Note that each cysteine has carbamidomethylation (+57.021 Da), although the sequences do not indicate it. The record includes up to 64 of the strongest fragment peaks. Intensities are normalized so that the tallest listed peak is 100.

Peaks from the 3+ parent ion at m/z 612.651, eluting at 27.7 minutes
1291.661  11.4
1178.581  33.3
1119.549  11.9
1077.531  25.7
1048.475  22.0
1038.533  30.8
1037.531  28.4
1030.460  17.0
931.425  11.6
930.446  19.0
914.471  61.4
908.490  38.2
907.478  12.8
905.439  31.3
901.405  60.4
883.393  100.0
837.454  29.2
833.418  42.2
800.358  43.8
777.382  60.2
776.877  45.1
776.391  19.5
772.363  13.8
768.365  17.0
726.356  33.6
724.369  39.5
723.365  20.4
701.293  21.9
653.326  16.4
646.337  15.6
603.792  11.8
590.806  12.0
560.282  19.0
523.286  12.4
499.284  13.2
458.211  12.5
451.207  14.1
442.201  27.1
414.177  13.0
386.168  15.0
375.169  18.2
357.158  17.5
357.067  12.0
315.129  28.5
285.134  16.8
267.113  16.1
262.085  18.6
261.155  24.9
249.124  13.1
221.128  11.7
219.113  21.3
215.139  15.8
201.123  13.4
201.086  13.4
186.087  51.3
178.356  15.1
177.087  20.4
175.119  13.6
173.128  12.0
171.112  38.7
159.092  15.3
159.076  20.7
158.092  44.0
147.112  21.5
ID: AVITCLTYPEKHFEK
Assignment confidence: 0.99
Runners-up: none found
Molecular formula: C84H130N20O24S
Bond coverage: 9 of 14
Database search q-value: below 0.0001
Precursor neutral mass: 1834.931 Da
Order taken from the database: A1-V2, P9-K11, H12-E14
Peaks accounted for:
- y1, 147.11
- b2, 171.11
- int(ITC-H2O), 357.16
- int(ITC), 375.17
- int(HFE), 414.18
- y4, 560.28
- y10 2+, 646.34
- y11 2+, 726.36
- y12-NH3 2+, 768.37
- y12 2+, 776.88
- y12 2+ 13C, 777.38
- y13 2+, 833.42
- y7, 914.47
- y8, 1077.53
- y9, 1178.58
- y10, 1291.66
Probable co-eluting peptide: NAEALAEYVNK/2 at m/z 611.31, with b2 186.09, y2 261.16, b3 315.13, b4 386.17, y4 523.29, y6 723.37

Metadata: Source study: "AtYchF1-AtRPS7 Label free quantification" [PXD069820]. Species sampled: Arabidopsis thaliana. Sample details: material: whole seedlings; time: 11 days old. The protease used was trypsin. Instrument used: Orbitrap Fusion Lumos. Fragmentation used: HCD.